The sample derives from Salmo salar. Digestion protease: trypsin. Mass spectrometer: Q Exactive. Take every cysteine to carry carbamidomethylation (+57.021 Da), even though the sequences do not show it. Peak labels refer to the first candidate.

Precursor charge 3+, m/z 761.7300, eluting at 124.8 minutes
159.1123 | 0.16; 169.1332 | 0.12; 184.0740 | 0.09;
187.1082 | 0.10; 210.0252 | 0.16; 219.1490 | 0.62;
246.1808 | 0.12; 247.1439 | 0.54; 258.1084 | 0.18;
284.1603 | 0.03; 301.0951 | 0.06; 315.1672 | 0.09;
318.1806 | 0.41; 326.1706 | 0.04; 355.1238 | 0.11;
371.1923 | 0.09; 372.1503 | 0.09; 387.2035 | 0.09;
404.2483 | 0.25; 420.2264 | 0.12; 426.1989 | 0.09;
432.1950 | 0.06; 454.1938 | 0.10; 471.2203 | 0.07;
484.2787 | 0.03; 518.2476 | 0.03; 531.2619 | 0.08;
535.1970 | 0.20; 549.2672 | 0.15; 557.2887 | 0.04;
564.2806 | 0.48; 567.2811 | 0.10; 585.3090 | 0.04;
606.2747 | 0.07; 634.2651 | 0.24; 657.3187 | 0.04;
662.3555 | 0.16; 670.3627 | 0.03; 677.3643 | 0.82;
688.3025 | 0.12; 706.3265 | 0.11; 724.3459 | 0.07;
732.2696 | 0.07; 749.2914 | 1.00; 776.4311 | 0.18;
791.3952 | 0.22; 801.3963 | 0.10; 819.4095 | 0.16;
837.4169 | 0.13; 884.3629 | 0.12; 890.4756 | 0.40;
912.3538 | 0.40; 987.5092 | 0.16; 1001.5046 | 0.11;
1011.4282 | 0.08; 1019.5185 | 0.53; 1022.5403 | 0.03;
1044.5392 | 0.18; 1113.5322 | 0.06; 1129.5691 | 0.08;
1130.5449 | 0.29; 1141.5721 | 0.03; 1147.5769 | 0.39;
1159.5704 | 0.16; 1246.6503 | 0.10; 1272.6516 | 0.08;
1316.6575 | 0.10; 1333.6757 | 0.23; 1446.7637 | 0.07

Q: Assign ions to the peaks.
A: 246.1808 y2 | 159.1123 y3(2+) | 404.2483 y4 | 564.2806 y5 | 677.3643 y6 | 776.4311 y7 | 890.4756 y8 | 1019.5185 y9 | 1147.5769 y10 | 1246.6503 y11 | 1333.6757 y12 | 1446.7637 y13 | 247.1439 b2 | 318.1806 b3 | 837.4169 b8 | 1001.5046 y9-18 | 1129.5691 y10-18 | 1130.5449 y10-17 | 1316.6575 y12-17 | 518.2476 b5-18 | 706.3265 b7-18 | 819.4095 b8-18 | 219.1490 a2 | 187.1082 SV internal | 258.1084 QE internal | 315.1672 SVQ internal | 372.1503 QEN internal | 471.2203 VQEN internal

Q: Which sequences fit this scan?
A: VFAMSSTLISVQENVLCSAVK (0.99)